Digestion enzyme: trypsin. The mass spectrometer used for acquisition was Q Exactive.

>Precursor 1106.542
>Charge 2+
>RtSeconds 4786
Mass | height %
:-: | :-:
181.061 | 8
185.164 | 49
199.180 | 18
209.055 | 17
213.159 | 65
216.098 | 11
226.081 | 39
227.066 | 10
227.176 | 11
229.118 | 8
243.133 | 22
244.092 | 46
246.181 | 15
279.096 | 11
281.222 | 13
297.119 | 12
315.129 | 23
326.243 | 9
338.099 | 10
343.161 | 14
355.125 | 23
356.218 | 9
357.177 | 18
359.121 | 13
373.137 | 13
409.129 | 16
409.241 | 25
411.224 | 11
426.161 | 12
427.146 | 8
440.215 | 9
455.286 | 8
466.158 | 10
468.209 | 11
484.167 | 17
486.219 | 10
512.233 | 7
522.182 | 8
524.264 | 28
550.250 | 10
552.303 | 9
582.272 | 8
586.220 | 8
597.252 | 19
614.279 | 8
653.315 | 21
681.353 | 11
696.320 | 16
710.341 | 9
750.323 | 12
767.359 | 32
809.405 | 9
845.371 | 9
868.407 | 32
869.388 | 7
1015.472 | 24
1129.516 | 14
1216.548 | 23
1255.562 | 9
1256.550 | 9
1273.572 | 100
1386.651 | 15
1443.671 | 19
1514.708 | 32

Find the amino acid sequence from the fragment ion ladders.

Since the precursor at m/z 1106.542 has charge 2+, its neutral mass is 2211.069 Da.

y ladder from the C-terminus, baseline water + proton = 19.018:
y2 246.181: +227.163 = a gap that may be K + V (this step gives no order)
y3 409.241: +163.060 = Y
y4 524.264: +115.023 = D
y5 653.315: +129.051 = E
y6 767.359: +114.044 = N
y7 868.407: +101.048 = T
y8 1015.472: +147.065 = F
y9 1129.516: +114.044 = N
y10 1216.548: +87.032 = S
y11 1273.572: +57.024 = G
y12 1386.651: +113.079 = L/I
y13 1443.671: +57.020 = G
y14 1514.708: +71.037 = A
What is left from the last y ion to MH+: 697.37 = an open gap

b series from the N-terminal end, starting value H+ (1.007):
b2 213.159: +212.152 = a gap that may be L/I + V (this step gives no order)
b3 326.243: +113.084 = L/I
b4 455.286: +129.043 = E

Joining the ladders at b 455.286 and y 1514.708: 243.09 = a gap that may be D + Q, or E + N, or G + W (this step gives no order)

Combined: [212.152]LE[243.09]AGLGSNFTNEDY[227.163]. These steps give only the mass of each gap. Any L could be I.

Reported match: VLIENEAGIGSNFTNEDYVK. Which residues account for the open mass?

212.152 = VL (calculated 212.152)
243.09 = NE (calculated 243.086)
227.163 = VK (calculated 227.163)
The peptide's calculated mass is 2211.070 Da.

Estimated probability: 99%
Explained peaks: y2 = 246.181; y3 = 409.241; y4 = 524.264; y5 = 653.315; y6 = 767.359; y7 = 868.407; y8 = 1015.472; y9 = 1129.516; y10 = 1216.548; y11 = 1273.572; y12 = 1386.651; y13 = 1443.671; y14 = 1514.708; b2 = 213.159; b3 = 326.243; b4 = 455.286; y6-NH3 = 750.323; y11-H2O = 1255.562; y11-NH3 = 1256.550; b5-NH3 = 552.303; b6-NH3 = 681.353; b8-NH3 = 809.405; a2 = 185.164; int LI-CO = 199.180; int TN = 216.098; int EN-H2O = 226.081; int LI = 227.176; int IE = 243.133; int EN = 244.092; int DY = 279.096; int NEA-H2O = 297.119; int NEA = 315.129; int ENE-H2O = 355.125; int LIE = 356.218; int IEN = 357.177; int NED = 359.121; int ENE = 373.137; int IENE = 486.219; int NEDY = 522.182